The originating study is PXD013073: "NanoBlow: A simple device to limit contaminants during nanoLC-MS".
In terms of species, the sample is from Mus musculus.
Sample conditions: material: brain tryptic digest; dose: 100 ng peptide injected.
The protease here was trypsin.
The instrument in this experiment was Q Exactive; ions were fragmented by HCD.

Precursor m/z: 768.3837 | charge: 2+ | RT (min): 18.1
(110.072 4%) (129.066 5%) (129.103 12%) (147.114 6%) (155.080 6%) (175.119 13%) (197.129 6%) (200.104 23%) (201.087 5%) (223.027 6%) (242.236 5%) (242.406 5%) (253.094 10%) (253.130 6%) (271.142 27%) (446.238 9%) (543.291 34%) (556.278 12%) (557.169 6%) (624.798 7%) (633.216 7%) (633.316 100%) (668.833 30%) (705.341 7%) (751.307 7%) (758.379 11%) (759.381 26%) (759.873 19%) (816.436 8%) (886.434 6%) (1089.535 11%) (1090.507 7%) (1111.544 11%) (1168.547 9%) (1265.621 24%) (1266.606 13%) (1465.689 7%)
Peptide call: QAAPGPQQSQPPSSR
Posterior probability: 99%
Competing matches: none in contention
Chemical formula: C63H102N22O23
Calculated mass: 1534.7488 Da
Precursor mass error: +2.6 ppm
Share of listed intensity explained: 73%
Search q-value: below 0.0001
Protein match: Protein bassoon (Bsn, O88737)
Taxon: Mus musculus
Order not fixed by the main ion series: Q1-A2, P4-G5, P6-Q7, S9-Q10, P12-S14
Assigned peaks: y1+ 175.119; y4+ 446.238; y5+ 543.291; y7+ 758.379; y8+ 886.434; y10+ 1111.544; y10++ 556.278; y12+ 1265.621; y12++ 633.316; y13++ 668.833; b2+ 200.104; b3+ 271.142; b11+ 1090.507; y12-NH3++ 624.798; b3-H2O+ 253.130; precursor-H2O++ 759.381; precursor-NH3++ 759.873; int(PG) 155.080